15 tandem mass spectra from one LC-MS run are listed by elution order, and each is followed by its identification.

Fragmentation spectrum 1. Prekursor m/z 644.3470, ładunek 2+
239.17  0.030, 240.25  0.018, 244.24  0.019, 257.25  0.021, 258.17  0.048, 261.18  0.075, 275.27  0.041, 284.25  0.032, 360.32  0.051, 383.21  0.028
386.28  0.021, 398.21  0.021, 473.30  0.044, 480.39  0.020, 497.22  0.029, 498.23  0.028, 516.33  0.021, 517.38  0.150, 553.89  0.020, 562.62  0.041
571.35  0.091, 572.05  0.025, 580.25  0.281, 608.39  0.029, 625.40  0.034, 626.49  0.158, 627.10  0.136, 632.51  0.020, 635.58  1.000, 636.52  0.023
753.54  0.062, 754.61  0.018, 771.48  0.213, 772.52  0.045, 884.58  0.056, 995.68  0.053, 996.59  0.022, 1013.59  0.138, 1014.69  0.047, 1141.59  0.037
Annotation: [(275.27, "y2 +QK"), (517.38, "y4 +IE"), (580.25, "y9^2"), (771.48, "b6"), (884.58, "b7 +I"), (1013.59, "b8 +E"), (1141.59, "b9 +Q"), (257.25, "y2-H2O"), (398.21, "b3-NH3"), (753.54, "b6-H2O"), (995.68, "b8-H2O"), (635.58, "precursor-H2O^2"), (754.61, "b6-H2O M+1"), (772.52, "b6 M+1"), (1014.69, "b8 M+1")]
Candidates, best first: {"EREKLDIEQK": "99%"}

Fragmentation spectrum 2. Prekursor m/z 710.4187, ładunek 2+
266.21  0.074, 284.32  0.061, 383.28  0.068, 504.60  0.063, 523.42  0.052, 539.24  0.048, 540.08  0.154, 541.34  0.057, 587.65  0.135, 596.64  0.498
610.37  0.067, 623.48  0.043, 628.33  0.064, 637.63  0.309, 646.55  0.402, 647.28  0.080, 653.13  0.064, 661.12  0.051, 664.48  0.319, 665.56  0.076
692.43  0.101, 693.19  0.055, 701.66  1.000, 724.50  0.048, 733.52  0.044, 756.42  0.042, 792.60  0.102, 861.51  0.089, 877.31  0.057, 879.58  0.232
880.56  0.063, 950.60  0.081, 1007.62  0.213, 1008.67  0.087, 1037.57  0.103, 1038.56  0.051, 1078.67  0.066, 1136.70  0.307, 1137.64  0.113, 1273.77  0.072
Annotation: [(284.32, "y2 +HK"), (383.28, "y3 +V"), (664.48, "y6 +PAI"), (792.60, "y7 +K"), (879.58, "y8 +S"), (950.60, "y9 +A"), (1007.62, "y10 +G"), (504.60, "y10^2"), (1078.67, "y11 +A"), (540.08, "y11^2"), (596.64, "y12^2 +L"), (661.12, "y13^2 +E"), (541.34, "b6"), (628.33, "b7 +S"), (756.42, "b8 +K"), (1037.57, "b11 +PAI"), (1136.70, "b12 +V"), (1273.77, "b13 +H"), (637.63, "b13^2"), (266.21, "y2-H2O"), (646.55, "y6-H2O"), (861.51, "y8-H2O"), (587.65, "y12-H2O^2"), (523.42, "b6-H2O"), (610.37, "b7-H2O"), (701.66, "precursor-H2O^2"), (665.56, "y6 M+1"), (880.56, "y8 M+1"), (1008.67, "y10 M+1"), (1038.56, "b11 M+1"), (1137.64, "b12 M+1")]
Candidates, best first: {"VELAGASKPAIVHK": "99%"}

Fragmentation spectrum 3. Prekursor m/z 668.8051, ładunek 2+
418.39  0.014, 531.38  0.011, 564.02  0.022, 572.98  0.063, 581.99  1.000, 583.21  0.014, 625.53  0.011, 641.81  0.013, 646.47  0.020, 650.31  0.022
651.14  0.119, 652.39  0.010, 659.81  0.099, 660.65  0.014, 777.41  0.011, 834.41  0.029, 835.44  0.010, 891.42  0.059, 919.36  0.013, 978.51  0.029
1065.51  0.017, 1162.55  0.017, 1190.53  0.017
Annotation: [(531.38, "y5"), (834.41, "y8 +GMD"), (978.51, "y10 +SG"), (581.99, "y12^2 +PS"), (919.36, "b10"), (1190.53, "b13 +EAA"), (572.98, "y12-H2O^2"), (659.81, "precursor-H2O^2"), (835.44, "y8 M+1")]
Candidates, best first: {"SSPSSGGMDIEAAK": "99%"}

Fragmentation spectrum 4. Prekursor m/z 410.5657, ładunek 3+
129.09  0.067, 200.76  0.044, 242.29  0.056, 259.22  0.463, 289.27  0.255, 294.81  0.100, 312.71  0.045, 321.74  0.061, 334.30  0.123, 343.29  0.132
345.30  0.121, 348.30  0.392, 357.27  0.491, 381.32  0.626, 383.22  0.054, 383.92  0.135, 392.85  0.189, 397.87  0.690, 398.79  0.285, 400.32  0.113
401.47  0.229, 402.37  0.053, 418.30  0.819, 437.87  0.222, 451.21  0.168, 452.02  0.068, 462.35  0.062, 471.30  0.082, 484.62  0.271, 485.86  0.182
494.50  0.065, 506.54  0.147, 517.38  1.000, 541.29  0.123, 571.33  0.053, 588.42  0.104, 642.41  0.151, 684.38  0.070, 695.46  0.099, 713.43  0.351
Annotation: [(289.27, "y2 +NR"), (418.30, "y3 +E"), (517.38, "y4 +V"), (259.22, "y4^2"), (588.42, "y5 +A"), (294.81, "y5^2"), (345.30, "y6^2 +T"), (242.29, "b2 +LK"), (541.29, "b5 +GIE"), (642.41, "b6 +T"), (321.74, "b6^2"), (713.43, "b7 +A"), (357.27, "b7^2"), (471.30, "b9^2 +VE"), (400.32, "y3-H2O"), (571.33, "y5-NH3"), (312.71, "b6-H2O^2"), (695.46, "b7-H2O"), (348.30, "b7-H2O^2"), (397.87, "b8-H2O^2"), (462.35, "b9-H2O^2")]
Candidates, best first: {"LKGIETAVENR": "99%"}

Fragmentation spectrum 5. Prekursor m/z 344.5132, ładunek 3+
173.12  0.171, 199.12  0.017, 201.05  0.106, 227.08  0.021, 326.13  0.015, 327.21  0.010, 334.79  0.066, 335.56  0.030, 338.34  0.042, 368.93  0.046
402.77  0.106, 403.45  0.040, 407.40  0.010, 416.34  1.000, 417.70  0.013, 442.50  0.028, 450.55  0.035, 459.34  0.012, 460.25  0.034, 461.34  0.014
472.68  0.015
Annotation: [(334.79, "y6^2"), (416.34, "y7^2 +Y"), (201.05, "b2 +SL"), (173.12, "a2")]
Candidates, best first: {"SLYGLGEHR": "90%"}

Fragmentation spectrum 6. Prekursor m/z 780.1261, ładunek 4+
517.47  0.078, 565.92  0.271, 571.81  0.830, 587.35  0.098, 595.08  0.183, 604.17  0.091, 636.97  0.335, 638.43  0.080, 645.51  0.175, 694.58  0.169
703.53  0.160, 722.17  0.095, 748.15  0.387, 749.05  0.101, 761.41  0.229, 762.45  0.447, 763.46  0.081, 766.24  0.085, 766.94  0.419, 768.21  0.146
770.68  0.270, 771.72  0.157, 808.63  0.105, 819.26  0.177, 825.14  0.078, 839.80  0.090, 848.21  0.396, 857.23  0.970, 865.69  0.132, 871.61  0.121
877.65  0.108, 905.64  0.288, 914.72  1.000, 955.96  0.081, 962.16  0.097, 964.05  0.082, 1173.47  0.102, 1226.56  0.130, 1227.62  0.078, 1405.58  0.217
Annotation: [(645.51, "y6"), (808.63, "y16^2"), (857.23, "y17^2 +P"), (571.81, "y17^3"), (914.72, "y18^2 +D"), (964.05, "y19^2 +V"), (768.21, "y23^3"), (839.80, "y25^3 +NT"), (877.65, "y26^3 +L"), (1405.58, "b14"), (703.53, "b14^2"), (871.61, "b18^2"), (905.64, "y18-H2O^2"), (1173.47, "b12-H2O")]
Candidates, best first: {"SEGTILNTNSSSVDPPAAQKEGTTSPDSAQK": "90%"}

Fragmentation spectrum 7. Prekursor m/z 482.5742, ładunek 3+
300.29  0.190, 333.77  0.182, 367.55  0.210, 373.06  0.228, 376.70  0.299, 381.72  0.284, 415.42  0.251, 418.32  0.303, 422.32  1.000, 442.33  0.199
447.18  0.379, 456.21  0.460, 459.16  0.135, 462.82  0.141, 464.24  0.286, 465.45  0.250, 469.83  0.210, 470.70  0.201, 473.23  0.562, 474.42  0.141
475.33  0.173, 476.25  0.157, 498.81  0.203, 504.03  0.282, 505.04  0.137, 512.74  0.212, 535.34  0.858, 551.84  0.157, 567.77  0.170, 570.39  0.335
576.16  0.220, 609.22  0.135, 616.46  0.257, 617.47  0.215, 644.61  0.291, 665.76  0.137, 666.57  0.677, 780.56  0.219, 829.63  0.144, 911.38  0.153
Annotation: [(422.32, "y4"), (535.34, "y5 +L"), (666.57, "y6 +M"), (333.77, "y6^2"), (829.63, "y7 +Y"), (644.61, "y11^2"), (780.56, "b7"), (456.21, "b8^2 +M"), (300.29, "b6-H2O^2"), (504.03, "b9-H2O^2"), (415.42, "b4 or y7^2"), (459.16, "y8^2 or y12^3")]
Candidates, best first: {"ASKQDSYMLGFAK": "99%"}

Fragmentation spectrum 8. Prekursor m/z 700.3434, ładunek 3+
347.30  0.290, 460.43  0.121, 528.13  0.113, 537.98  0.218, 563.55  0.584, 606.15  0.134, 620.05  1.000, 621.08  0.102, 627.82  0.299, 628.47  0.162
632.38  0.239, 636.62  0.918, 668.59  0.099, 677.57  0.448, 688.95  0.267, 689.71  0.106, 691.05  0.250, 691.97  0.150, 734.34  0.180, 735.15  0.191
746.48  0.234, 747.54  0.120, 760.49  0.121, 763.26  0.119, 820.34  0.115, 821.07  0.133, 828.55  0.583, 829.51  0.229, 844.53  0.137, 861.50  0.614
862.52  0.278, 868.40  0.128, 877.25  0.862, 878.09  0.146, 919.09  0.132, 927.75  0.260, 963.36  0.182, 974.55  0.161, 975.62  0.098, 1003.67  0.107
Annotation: [(347.30, "y3 +TAR"), (460.43, "y4 +I"), (632.38, "y6 +GD"), (746.48, "y7 +N"), (861.50, "y8 +D"), (974.55, "y9 +I"), (636.62, "y12^2 +PEA"), (828.55, "b8"), (528.13, "b10^2 +PE"), (563.55, "b11^2 +A"), (620.05, "b12^2 +I"), (677.57, "b13^2 +D"), (734.34, "b14^2 +N"), (763.26, "b15^2 +G"), (820.34, "b16^2 +D"), (877.25, "b17^2 +I"), (963.36, "b19^2 +TA"), (668.59, "b13-H2O^2"), (927.75, "b18^2 or y18-H2O^2"), (747.54, "y7 M+1"), (829.51, "b8 M+1"), (862.52, "y8 M+1"), (975.62, "y9 M+1")]
Candidates, best first: {"ARPM(ox)ADGLPEAIDNGDITAR": "99%"}

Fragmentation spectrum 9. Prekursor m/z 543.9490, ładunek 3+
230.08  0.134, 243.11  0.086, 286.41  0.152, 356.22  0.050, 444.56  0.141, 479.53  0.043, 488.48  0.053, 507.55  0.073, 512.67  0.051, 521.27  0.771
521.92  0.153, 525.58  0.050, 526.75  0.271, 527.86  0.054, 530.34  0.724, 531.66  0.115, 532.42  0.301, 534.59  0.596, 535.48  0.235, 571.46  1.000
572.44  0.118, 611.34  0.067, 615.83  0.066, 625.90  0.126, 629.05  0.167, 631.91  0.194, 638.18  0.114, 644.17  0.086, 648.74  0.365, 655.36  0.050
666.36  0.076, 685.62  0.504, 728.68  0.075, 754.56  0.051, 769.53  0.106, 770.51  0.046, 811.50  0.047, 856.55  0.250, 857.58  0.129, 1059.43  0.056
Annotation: [(571.46, "y5"), (286.41, "y5^2"), (488.48, "y9^2"), (243.11, "b2 +NQ"), (356.22, "b3 +L"), (655.36, "b6 +NGQ"), (1059.43, "b10"), (530.34, "b10^2"), (728.68, "b14^2"), (811.50, "y8-NH3"), (629.05, "y12-H2O^2"), (521.27, "b10-H2O^2"), (638.18, "y12^2 or b6-NH3"), (572.44, "y5 M+1")]
Candidates, best first: {"NQLNGQFGTVPEVAR": "90%"}

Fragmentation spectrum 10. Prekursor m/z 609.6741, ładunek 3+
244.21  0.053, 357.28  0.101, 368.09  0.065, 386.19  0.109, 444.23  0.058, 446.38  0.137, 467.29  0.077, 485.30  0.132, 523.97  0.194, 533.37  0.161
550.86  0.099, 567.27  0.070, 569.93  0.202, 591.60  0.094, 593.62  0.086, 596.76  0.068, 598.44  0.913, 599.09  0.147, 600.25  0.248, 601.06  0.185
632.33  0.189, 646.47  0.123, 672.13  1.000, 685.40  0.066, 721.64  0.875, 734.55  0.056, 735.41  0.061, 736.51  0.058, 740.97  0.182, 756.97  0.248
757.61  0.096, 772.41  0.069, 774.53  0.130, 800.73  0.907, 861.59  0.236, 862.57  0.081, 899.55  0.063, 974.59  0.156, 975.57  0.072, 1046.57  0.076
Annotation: [(569.93, "y11^2"), (598.44, "y12^2 +G"), (672.13, "y13^2 +F"), (721.64, "y14^2 +V"), (756.97, "y15^2 +A"), (800.73, "y16^2 +S"), (567.27, "y17^3 +V"), (386.19, "b5"), (485.30, "b6 +V"), (632.33, "b7 +F"), (550.86, "b12^2"), (368.09, "b5-H2O"), (467.29, "b6-H2O")]
Candidates, best first: {"AGVSAVFGPGTRIPDAAIK": "90%"}

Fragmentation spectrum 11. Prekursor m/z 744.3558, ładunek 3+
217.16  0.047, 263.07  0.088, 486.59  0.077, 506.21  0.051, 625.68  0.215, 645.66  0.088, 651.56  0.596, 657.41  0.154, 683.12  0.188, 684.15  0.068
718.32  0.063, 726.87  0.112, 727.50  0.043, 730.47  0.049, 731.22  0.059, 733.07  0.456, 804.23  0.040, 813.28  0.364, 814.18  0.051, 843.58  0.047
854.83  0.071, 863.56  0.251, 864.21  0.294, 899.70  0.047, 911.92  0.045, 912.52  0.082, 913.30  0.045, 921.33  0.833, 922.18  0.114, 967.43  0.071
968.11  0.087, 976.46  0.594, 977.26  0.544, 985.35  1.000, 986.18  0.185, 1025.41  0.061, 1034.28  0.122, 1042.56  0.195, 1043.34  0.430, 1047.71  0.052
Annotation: [(843.58, "y6"), (625.68, "y9^2 +YDK"), (683.12, "y10^2 +D"), (813.28, "y12^2 +FI"), (863.56, "y13^2 +T"), (921.33, "y14^2 +D"), (985.35, "y15^2 +Q"), (657.41, "y15^3"), (1042.56, "y16^2 +D"), (263.07, "b2 +FD"), (506.21, "b4 +QD"), (1043.34, "b16^2"), (730.47, "y11-H2O^2"), (911.92, "y14-H2O^2")]
Candidates, best first: {"FDQDTFIDYDKYEYKLK": "99%"}

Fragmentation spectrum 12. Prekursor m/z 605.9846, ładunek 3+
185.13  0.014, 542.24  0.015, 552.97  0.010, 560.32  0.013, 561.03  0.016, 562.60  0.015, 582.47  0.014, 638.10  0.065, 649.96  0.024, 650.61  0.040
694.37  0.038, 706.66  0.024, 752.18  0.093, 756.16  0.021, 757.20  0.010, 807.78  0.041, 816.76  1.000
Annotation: [(638.10, "y11^2"), (752.18, "y13^2 +DL"), (816.76, "y14^2 +E"), (185.13, "b2 +AI"), (542.24, "b5 +EDL")]
Candidates, best first: {"AIEDLGLLEEVPM(ox)DKK": "90%"}

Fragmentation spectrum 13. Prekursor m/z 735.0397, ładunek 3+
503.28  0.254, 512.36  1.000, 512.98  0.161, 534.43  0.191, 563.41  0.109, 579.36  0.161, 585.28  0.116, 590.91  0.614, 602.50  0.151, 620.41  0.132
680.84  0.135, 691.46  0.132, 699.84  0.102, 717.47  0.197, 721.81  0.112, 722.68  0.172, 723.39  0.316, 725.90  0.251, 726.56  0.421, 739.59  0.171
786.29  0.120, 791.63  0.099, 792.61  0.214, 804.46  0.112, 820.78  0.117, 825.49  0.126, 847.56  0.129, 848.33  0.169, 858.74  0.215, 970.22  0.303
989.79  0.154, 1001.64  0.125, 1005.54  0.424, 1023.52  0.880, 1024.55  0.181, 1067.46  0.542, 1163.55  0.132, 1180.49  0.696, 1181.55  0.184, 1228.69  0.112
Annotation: [(563.41, "y5"), (726.56, "y6 +Y"), (825.49, "y7 +V"), (1023.52, "y9 +PT"), (512.36, "y9^2"), (602.50, "b6"), (1067.46, "b10"), (534.43, "b10^2"), (1180.49, "b11 +L"), (590.91, "b11^2"), (739.59, "b14^2 +PTV"), (820.78, "b15^2 +Y"), (585.28, "b6-NH3"), (680.84, "b13-H2O^2"), (1024.55, "y9 M+1"), (1181.55, "b11 M+1")]
Candidates, best first: {"FVAGNISTNYLPTVYPDGFK": "90%"}

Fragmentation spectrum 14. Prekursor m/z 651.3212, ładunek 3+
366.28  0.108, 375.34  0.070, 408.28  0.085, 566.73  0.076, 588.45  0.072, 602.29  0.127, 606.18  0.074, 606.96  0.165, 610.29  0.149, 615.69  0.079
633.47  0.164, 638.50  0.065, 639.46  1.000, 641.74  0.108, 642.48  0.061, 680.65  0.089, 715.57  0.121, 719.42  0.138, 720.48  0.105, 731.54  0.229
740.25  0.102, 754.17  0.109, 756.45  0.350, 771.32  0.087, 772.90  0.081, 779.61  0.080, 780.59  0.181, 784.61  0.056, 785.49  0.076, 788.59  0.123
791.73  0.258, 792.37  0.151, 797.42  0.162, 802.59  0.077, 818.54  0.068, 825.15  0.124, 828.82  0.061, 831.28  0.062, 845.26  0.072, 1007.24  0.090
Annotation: [(408.28, "y3 +NM(ox)K"), (731.54, "y6 +PLI"), (366.28, "y6^2"), (818.54, "y7 +S"), (797.42, "y14^2"), (831.28, "b7"), (772.90, "b14^2"), (788.59, "y14-H2O^2"), (602.29, "b11-H2O^2")]
Candidates, best first: {"MNIPFDLDTSSPLINM(ox)K": "90%"}

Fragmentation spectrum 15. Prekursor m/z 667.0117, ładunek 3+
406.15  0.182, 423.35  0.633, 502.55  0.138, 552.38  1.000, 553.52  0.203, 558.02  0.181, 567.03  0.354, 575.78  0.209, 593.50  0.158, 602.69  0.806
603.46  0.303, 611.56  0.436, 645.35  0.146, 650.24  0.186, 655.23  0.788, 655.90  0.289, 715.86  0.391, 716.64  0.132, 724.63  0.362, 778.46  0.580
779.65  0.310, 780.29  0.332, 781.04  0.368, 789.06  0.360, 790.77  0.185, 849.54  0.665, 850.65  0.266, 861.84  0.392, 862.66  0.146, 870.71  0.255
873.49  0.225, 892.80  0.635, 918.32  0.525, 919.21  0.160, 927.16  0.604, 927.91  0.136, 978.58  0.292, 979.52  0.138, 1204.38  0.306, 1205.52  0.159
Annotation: [(423.35, "y3 +YLK"), (552.38, "y4 +E"), (778.46, "y6 +LL"), (849.54, "y7 +A"), (978.58, "y8 +E"), (790.77, "y14^2"), (892.80, "y16^2 +GF"), (575.78, "b11^2"), (611.56, "b12^2 +A"), (724.63, "b14^2 +LL"), (789.06, "b15^2 +E"), (870.71, "b16^2 +Y"), (927.16, "b17^2 +L"), (553.52, "y4 M+1"), (779.65, "y6 M+1"), (850.65, "y7 M+1"), (979.52, "y8 M+1")]
Candidates, best first: {"QSGFGKDLGMEALLEYLK": "99%"}

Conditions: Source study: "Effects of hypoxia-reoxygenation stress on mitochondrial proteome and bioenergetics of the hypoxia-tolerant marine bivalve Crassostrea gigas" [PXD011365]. Sample from Magallana gigas. Recorded for this sample: material: gill mitochondria. Proteins were subjected to digestion with trypsin. Acquired with CID fragmentation. Expect fragment mass errors of up to 0.5 m/z.